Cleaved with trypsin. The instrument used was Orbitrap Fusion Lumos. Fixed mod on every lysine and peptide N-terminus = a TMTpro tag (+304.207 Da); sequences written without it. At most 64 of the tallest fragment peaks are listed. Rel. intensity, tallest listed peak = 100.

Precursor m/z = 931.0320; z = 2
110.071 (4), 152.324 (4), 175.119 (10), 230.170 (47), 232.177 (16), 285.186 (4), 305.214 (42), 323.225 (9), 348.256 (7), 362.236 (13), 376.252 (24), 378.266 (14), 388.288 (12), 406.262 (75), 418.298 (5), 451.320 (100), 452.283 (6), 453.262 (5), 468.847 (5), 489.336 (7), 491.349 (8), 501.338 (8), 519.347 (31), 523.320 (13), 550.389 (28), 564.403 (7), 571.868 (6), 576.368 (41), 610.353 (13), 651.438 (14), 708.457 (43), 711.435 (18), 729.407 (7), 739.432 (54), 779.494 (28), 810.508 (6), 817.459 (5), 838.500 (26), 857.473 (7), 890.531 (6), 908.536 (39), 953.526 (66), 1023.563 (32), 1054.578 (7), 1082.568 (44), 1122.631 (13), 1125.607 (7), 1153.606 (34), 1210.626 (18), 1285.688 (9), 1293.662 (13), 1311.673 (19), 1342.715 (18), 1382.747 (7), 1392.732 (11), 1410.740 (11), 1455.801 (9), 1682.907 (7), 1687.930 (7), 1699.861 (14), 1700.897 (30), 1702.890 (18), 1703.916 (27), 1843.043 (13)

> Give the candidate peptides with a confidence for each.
{"TLGYVDEAGTVK": 0.99}

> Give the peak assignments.
cleaved tag (305.214) | a1 (378.266) | b1 (406.262) | y1 (451.320) | a2 (491.349) | b2-H2O (501.338) | b2 (519.347) | y2 (550.389) | b3 (576.368) | y3 (651.438) | y4 (708.457) | a4 (711.435) | b4 (739.432) | y5 (779.494) | a5 (810.508) | b5 (838.500) | y6-H2O (890.531) | y6 (908.536) | b6 (953.526) | y7 (1023.563) | a7 (1054.578) | b7 (1082.568) | y8 (1122.631) | a8 (1125.607) | b8 (1153.606) | b9 (1210.626) | y9 (1285.688) | b10-H2O (1293.662) | b10 (1311.673) | y10 (1342.715) | a11 (1382.747) | b11-H2O (1392.732) | b11 (1410.740) | y11 (1455.801)

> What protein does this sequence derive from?
Superkiller complex protein 2 (Skic2, Q6NZR5), residues 1062 to 1073 (not unique: other genes encoding it, 1).

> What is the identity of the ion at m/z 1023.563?
Peak at m/z 1023.563, assigned y7: the last 7 residues (DEAGTVK), charge 1+.

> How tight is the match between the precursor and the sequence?
m/z calculated: 931.0318. Resulting error: +0.3 ppm.

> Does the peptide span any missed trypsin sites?
No missed cleavages.